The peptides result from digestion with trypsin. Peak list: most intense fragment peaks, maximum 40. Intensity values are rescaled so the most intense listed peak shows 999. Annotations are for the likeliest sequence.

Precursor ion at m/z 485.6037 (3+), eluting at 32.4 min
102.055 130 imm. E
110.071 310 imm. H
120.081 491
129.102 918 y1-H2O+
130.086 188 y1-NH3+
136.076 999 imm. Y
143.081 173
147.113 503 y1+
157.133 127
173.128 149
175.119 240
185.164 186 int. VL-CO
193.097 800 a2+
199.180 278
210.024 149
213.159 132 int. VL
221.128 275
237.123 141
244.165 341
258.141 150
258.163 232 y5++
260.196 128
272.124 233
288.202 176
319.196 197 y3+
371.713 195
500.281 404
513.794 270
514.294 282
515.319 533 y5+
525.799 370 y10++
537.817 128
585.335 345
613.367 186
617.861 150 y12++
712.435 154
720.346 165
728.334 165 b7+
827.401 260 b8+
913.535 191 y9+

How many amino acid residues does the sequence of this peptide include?
Number of residues: 14.

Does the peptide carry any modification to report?
None.

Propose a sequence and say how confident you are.
GYIAHGEVLPVATK
Est. probability: 99%
Competing matches: -

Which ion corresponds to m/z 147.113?
m/z 147.113 corresponds to y1+, i.e. the last residue (K), charge 1+.

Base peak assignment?
m/z 136.076 is identified as imm. Y, representing the immonium ion of tyrosine.